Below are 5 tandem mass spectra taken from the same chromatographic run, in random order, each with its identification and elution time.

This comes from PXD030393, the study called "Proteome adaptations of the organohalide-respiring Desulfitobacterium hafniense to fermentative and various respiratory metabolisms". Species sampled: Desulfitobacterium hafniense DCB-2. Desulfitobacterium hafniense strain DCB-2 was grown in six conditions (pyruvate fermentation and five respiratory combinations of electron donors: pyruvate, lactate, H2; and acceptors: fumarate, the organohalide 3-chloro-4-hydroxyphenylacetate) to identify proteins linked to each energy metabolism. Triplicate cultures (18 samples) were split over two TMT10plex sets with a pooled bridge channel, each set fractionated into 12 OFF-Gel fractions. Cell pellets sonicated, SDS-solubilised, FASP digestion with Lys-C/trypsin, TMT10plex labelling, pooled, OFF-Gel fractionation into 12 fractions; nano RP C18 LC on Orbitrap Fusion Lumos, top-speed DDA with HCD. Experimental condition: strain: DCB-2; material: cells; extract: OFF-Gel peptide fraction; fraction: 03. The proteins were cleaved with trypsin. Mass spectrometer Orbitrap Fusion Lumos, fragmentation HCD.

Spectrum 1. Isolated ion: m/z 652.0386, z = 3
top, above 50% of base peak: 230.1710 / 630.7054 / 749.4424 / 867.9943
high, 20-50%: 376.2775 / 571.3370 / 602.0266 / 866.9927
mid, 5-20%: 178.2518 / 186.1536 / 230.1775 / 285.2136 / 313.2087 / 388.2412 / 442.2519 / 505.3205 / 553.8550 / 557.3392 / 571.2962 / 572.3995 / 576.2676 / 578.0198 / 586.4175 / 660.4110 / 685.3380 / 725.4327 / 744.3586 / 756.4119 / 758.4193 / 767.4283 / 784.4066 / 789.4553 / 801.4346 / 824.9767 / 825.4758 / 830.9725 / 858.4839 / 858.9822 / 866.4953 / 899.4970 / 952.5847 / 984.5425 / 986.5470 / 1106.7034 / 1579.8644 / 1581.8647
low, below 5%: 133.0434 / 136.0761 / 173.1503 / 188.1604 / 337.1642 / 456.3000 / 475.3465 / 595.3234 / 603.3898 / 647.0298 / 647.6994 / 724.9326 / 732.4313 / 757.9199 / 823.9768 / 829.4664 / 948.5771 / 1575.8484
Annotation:
ion	m/z
y1 +K[TMT6plex]	376.28
y2 +E	505.32
y4 +PF	749.44
y5 +K[TMT6plex]	1106.70
y5²⁺	553.86
y6²⁺ +V	603.39
y7²⁺ +N	660.41
y8²⁺ +Q[Deamidated]	724.93
y9²⁺ +E	789.46
b2-CH4SO	442.25
b3-CH4SO	571.30
b4-CH4SO	685.34
b5-CH4SO	784.41
precursor-CH4SO³⁺	630.71
whole tag	230.17
y8²⁺ M+1	725.43
Likeliest peptide: [TMT6plex]-M[Oxidation]EQ[Deamidated]NVK[TMT6plex]PFEK[TMT6plex]
Probability correct: 85%
Also possible: [TMT6plex]-M[Oxidation]EQN[Deamidated]VK[TMT6plex]PFEK[TMT6plex] - 15%
Too few site-determining ions to place the modification firmly.
Retention time: 71.3 min

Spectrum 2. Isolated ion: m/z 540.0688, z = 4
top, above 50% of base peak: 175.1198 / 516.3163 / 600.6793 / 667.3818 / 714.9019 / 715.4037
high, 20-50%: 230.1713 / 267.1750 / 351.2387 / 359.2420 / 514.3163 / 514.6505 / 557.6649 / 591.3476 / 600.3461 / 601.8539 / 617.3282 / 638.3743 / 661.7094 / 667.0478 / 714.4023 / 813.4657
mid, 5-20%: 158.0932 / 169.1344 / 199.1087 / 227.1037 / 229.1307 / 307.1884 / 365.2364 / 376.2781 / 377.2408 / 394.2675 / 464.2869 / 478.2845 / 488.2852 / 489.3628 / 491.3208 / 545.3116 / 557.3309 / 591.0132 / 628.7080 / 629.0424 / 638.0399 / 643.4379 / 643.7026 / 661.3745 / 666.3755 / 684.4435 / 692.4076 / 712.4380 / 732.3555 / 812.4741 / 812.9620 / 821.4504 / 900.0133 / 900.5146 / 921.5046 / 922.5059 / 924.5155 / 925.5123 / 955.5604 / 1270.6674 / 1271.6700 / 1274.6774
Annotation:
ion	m/z
y1 +R	175.12
y3 +LA	359.24
y4 +E	488.29
y5 +E	617.33
y6 +D	732.36
y7²⁺ +K[TMT6plex]	545.31
y8²⁺ +I	601.85
y9²⁺ +E	666.38
y10²⁺ +P	714.90
y12²⁺ +PV	812.96
b1 +[TMT6plex]-F	377.24
b2²⁺ +R	267.18
b4²⁺ +PV	365.24
b6 +PE	955.56
b6²⁺	478.28
b9³⁺ +IK[TMT6plex]D	514.32
b10³⁺ +E	557.33
b11²⁺ +E	900.01
b11³⁺	600.35
b12³⁺ +L	638.04
y1-NH3	158.09
y2-NH3	229.13
b2-NH3	516.32
b3-NH3²⁺	307.19
b4-NH3	712.44
internal PE-CO	199.11
internal PE	227.10
internal PEIK[TMT6plex]D	812.47
whole tag	230.17
b9³⁺ M+1	514.65
b10³⁺ M+1	557.66
b11³⁺ M+1	600.68
b12³⁺ M+1	638.37
y10²⁺ M+1	715.40
y12²⁺ M+1	813.47
b11²⁺ M+1	900.51
Likeliest peptide: [TMT6plex]-FRPVPEIK[TMT6plex]DEELAR
Probability correct: 99%
Also possible: n/a
Retention time: 78.7 min

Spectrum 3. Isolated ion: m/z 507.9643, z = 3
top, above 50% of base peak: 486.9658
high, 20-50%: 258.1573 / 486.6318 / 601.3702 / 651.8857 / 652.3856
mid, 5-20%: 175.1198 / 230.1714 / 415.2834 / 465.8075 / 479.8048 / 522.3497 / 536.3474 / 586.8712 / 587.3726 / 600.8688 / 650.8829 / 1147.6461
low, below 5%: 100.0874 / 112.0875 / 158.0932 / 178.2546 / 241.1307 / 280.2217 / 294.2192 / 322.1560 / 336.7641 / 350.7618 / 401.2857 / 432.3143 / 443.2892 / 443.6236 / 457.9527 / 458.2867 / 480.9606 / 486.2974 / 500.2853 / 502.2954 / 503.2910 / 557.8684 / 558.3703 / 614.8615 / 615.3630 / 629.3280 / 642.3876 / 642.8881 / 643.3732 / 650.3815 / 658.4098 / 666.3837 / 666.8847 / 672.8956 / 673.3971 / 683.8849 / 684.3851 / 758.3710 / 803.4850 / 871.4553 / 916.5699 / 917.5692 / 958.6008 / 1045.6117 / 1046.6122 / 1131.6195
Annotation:
ion	m/z
y1 +R	175.12
y2 +M[Oxidation]	322.16
b1²⁺ +[TMT6plex]-K[TMT6plex]	294.22
b2²⁺ +L	350.76
b3²⁺ +E	415.28
b4 +E	958.60
b4²⁺	479.80
b5²⁺ +L	536.35
b6²⁺ +E	600.87
y1-NH3	158.09
y2-CH4SO	258.16
y4-CH4SO	500.29
y5-CH4SO	629.33
y6-CH4SO	758.37
y7-CH4SO	871.46
precursor-CH4SO³⁺	486.63
immonium R-NH3	112.09
whole tag	230.17
b6²⁺ M+1	601.37
Likeliest peptide: [TMT6plex]-K[TMT6plex]LEELEM[Oxidation]R
Probability correct: 99%
Also possible: n/a
Retention time: 68.2 min

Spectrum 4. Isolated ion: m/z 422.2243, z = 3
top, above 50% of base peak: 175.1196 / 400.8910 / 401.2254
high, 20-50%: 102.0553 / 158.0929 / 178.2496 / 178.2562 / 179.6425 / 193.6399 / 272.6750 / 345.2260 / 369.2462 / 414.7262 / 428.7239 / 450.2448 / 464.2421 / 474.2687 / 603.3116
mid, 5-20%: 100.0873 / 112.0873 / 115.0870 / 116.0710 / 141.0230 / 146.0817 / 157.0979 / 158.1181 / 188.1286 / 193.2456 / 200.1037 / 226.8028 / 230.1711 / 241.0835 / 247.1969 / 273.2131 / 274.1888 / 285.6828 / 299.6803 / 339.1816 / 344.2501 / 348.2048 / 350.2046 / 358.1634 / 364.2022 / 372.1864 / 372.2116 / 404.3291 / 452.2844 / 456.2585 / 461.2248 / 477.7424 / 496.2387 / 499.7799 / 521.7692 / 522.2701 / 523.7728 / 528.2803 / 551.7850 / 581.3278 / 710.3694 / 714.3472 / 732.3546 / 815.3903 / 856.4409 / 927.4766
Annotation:
ion	m/z
y1 +R	175.12
y2 +V	274.19
y3 +A	345.23
y4 +E	474.27
y5 +E	603.31
y6 +E	732.35
b1²⁺ +[TMT6plex]-R	193.64
b6²⁺	496.24
y1-NH3	158.09
y4-H2O	456.26
y6-H2O	714.35
y6-NH3²⁺	358.16
y7-CH4SO	815.39
b5-CH4SO	856.44
b6-CH4SO	927.48
precursor-CH4SO³⁺	400.89
immonium E	102.06
immonium R-NH3	112.09
whole tag	230.17
precursor-CH4SO³⁺ M+1	401.23
Likeliest peptide: [TMT6plex]-RM[Oxidation]EEEAVR
Probability correct: 99%
Also possible: n/a
Retention time: 37.7 min

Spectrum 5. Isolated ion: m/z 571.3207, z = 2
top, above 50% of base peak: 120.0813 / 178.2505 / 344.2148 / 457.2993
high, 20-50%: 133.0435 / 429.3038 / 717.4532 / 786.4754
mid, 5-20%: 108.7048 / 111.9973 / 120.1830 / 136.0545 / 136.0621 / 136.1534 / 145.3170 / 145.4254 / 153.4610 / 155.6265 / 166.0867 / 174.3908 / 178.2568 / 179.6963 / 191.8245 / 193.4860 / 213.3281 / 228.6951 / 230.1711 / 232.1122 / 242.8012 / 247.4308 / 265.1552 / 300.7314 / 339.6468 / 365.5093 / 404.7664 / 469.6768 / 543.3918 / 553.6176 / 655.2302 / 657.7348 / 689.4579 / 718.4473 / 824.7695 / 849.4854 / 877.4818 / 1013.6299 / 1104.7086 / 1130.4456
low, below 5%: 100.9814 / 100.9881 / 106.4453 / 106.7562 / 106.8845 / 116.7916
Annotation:
ion	m/z
y1 +F	166.09
y2 +V	265.16
b1 +[TMT6plex]-N	344.21
b2 +I	457.30
b4 +IF	717.45
b5 +C[Carbamidomethyl]	877.48
a2	429.30
a4	689.46
a5	849.49
immonium F	120.08
immonium C(cam)	133.04
whole tag	230.17
Likeliest peptide: [TMT6plex]-NIIFC[Carbamidomethyl]VF
Probability correct: 95%
Also possible: n/a
Retention time: 126.0 min